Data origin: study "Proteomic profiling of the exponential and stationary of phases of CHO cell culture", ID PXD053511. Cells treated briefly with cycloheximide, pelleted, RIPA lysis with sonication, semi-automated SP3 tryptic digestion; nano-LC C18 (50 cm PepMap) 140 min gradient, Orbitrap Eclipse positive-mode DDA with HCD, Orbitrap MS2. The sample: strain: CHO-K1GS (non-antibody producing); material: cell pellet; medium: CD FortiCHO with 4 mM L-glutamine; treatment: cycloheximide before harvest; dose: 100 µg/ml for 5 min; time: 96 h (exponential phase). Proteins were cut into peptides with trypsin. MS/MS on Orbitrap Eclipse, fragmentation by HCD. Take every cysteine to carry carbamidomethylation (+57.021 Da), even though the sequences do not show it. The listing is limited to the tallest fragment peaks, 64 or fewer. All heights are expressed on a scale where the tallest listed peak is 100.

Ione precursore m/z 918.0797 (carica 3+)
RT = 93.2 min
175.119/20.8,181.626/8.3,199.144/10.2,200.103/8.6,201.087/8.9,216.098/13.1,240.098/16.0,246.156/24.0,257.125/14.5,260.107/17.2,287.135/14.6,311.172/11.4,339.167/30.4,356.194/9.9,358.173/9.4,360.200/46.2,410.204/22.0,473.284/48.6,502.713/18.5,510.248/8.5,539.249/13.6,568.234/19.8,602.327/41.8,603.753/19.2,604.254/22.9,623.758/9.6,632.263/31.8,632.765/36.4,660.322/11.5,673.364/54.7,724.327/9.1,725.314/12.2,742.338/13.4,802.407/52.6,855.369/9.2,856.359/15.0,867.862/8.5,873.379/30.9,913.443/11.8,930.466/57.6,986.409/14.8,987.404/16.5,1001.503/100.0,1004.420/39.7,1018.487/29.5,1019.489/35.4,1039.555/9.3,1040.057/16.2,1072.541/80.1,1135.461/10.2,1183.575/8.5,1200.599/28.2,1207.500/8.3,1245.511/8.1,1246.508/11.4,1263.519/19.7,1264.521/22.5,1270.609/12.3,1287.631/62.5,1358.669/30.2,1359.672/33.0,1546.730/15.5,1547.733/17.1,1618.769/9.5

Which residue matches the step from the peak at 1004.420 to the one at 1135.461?
The peaks are 131.041 apart, matching methionine (M) with residue mass 131.040.

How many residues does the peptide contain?
Residue count: 26.

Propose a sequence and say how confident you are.
1. QQVAEADMMMAGMASQAAQEAELNAR (99%)

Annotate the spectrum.
y1 175.119, internal QA 200.103, internal AE 201.087, internal SQ 216.098, b2-NH3 240.098, y2 246.156, b2 257.125, internal MAG 260.107, internal ASQ 287.135, b3-NH3 339.167, b3 356.194, internal ASQA 358.173, y3 360.200, b4-NH3 410.204, y4 473.284, b5-NH3 539.249, y5 602.327, y6 673.364, b7-H2O 724.327, b7-NH3 725.314, b7 742.338, y7 802.407, b8-H2O 855.369, b8-NH3 856.359, b8 873.379, y8-NH3 913.443, y8 930.466, b9-H2O 986.409, b9-H2O M+1 987.404, y9 1001.503, b9 1004.420, y10 1072.541, b10 1135.461, y11-NH3 1183.575, y11 1200.599, b12-H2O 1245.511, b12-H2O M+1 1246.508, b12 1263.519, b12 M+1 1264.521, y12-NH3 1270.609, y12 1287.631, y13 1358.669, y13 M+1 1359.672, y15 1546.730, y15 M+1 1547.733

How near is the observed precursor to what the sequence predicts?
Taking 918.0768 as the calculated m/z, the error equals +3.2 ppm.

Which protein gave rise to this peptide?
Laminin subunit gamma-1 (Lamc1, A0A8C2LYC0), residues 1477 to 1502; it is shared, with other genes numbering 1.